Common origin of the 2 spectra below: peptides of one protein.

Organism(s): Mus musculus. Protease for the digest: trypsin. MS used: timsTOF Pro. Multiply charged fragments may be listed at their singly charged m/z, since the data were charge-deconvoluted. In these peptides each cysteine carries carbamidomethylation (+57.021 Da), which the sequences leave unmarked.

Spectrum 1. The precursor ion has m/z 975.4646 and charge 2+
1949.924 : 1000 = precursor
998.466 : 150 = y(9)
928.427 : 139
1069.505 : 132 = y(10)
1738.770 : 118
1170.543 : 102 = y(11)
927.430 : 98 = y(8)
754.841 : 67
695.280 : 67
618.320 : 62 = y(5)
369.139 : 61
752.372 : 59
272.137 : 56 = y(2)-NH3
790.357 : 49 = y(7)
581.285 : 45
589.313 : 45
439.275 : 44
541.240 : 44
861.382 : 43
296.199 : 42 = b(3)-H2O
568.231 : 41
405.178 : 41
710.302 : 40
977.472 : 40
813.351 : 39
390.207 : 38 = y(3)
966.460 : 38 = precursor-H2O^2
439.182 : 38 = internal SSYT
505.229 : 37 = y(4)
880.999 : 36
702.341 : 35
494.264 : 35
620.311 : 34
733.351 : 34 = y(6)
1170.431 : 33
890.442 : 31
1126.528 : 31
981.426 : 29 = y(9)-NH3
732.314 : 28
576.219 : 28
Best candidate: VITESSYTAAHGDLDTNR [confident, 99%]

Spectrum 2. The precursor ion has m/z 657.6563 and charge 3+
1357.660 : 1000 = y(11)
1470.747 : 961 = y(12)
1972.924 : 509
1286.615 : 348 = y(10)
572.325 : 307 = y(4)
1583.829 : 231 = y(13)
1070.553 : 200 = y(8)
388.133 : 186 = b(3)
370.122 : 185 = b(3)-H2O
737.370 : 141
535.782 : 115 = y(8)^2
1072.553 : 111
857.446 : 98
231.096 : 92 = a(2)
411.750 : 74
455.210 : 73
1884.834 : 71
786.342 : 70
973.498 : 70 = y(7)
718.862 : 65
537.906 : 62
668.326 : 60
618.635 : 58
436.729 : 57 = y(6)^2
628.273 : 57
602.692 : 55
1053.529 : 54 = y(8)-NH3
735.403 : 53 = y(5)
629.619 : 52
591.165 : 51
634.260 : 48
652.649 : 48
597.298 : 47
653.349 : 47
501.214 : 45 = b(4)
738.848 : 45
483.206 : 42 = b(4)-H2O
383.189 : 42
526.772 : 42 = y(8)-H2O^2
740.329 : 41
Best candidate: EEEILASEPTHYFIHR [confident, 99%]

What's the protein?
Fibrous sheath-interacting protein 2 (Fsip2, A2ARZ3).